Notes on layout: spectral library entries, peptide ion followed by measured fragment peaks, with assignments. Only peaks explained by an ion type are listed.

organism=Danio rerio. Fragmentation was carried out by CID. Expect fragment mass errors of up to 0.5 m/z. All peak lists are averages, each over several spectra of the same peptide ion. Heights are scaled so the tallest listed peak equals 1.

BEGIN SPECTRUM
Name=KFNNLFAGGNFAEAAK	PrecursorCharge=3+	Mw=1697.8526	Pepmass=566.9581
|mass|rel. int.|assignment|
|:-:|:-:|:-:|
|382.80|0.537|b_6++|
|401.20|0.409|y_4-NH3|
|418.20|0.560|y_4|
|432.80|0.514|y_9++|
|447.20|0.318|b_8++|
|468.40|0.427|y_10++|
|489.40|0.987|y_5|
|490.20|0.408|y_5 isotope|
|541.80|0.324|y_11++|
|605.80|0.607|b_11++|
|617.40|0.495|b_5|
|636.40|0.521|y_6|
|641.40|0.608|b_12++|
|705.80|0.378|b_13++|
|741.40|0.358|b_14++|
|764.40|0.583|b_6|
|776.80|1.000|b_15++|
|807.40|0.440|y_8|
|835.40|0.408|b_7|
|864.40|0.671|y_9|
|865.40|0.352|y_9 isotope|
END SPECTRUM
Confidence: firm, 99%

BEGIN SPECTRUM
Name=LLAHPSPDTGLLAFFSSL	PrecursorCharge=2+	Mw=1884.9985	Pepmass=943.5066
|mass|rel. int.|assignment|
|:-:|:-:|:-:|
|435.40|0.197|b_4|
|453.20|0.213|y_4|
|600.40|0.368|y_5|
|671.60|0.268|y_6|
|784.40|0.229|y_7|
|834.80|0.503|b_16++|
|878.00|0.376|b_17++ or y_17-H2O++|
|934.40|0.306|precursor-H2O++|
|935.40|0.374|precursor-NH3++|
|989.40|0.190|b_10|
|1102.60|0.634|b_11|
|1215.80|0.626|b_12|
|1216.80|0.518|b_12 isotope|
|1267.80|0.191|y_12|
|1268.80|0.247|b_13-H2O|
|1269.80|0.174|b_13-H2O isotope|
|1286.80|1.000|b_13|
|1287.80|0.396|b_13 isotope|
|1433.80|0.828|b_14|
|1434.80|0.730|b_14 isotope|
END SPECTRUM
Confidence: firm, 99%

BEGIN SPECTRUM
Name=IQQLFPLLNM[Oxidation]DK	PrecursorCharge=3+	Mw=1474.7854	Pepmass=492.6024
|mass|rel. int.|assignment|
|:-:|:-:|:-:|
|364.40|0.096|b_6++|
|420.60|0.183|b_7++|
|423.80|1.000|y_7++|
|477.60|0.119|b_8++|
|483.00|0.242|b_4|
|523.20|0.247|y_4|
|630.20|0.242|b_5|
|631.20|0.069|b_5 isotope|
|636.40|0.306|y_5|
|727.40|0.054|b_6|
|846.20|0.125|y_7|
END SPECTRUM
Confidence: firm, 99%

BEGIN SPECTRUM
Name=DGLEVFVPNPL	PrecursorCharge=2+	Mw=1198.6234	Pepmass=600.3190
|mass|rel. int.|assignment|
|:-:|:-:|:-:|
|440.00|0.981|y_4|
|441.00|0.212|y_4 isotope|
|514.00|0.451|b_5|
|515.00|0.122|b_5 isotope|
|539.00|0.797|y_5|
|540.00|0.191|y_5 isotope|
|591.00|0.096|precursor-H2O++|
|661.00|0.787|b_6|
|662.00|0.267|b_6 isotope|
|686.20|0.476|y_6|
|687.20|0.157|y_6 isotope|
|760.20|1.000|b_7|
|761.20|0.515|b_7 isotope|
|857.20|0.076|b_8|
|971.20|0.131|b_9|
END SPECTRUM
Confidence: firm, 98%